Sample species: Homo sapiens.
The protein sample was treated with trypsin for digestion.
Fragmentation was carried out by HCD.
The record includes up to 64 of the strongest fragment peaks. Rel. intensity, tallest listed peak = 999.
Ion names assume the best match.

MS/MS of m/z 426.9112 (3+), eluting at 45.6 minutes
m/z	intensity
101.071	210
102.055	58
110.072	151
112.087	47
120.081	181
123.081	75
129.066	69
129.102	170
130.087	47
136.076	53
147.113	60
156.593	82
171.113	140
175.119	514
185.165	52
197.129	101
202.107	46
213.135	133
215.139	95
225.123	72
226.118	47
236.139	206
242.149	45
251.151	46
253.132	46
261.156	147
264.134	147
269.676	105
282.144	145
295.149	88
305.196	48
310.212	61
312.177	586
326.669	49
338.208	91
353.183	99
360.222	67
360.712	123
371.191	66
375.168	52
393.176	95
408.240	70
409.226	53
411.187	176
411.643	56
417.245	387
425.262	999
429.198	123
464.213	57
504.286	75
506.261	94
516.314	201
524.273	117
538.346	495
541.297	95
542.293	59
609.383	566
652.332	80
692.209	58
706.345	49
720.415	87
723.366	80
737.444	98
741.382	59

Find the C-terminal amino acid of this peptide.
Arginine [R].

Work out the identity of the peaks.
* 175.119 = y(1) +R
* 312.177 = y(2) +H
* 156.593 = y(2)^2
* 425.262 = y(3) +L
* 213.135 = y(3)^2
* 538.346 = y(4) +L
* 269.676 = y(4)^2
* 609.383 = y(5) +A
* 305.196 = y(5)^2
* 737.444 = y(6) +Q
* 429.198 = b(3) +[+42.0106]-EKE
* 741.382 = b(6) +LQA
* 371.191 = b(6)^2
* 295.149 = y(2)-NH3
* 408.240 = y(3)-NH3
* 720.415 = y(6)-NH3
* 360.712 = y(6)-NH3^2
* 282.144 = b(2)-H2O
* 411.187 = b(3)-H2O
* 524.273 = b(4)-H2O
* 652.332 = b(5)-H2O
* 326.669 = b(5)-H2O^2
* 723.366 = b(6)-H2O
* 242.149 = int. LQ
* 251.151 = int. LH
* 101.071 = Imm-Q
* 102.055 = Imm-E
* 110.072 = Imm-H
* 112.087 = Imm-R-NH3

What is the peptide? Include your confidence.
[+42.0106]-EKELQALLHR - 99%

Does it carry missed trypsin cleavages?
1, namely after K2.

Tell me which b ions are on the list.
b3 and b6.

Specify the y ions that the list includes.
y1, y2, y3, y4, y5 and y6.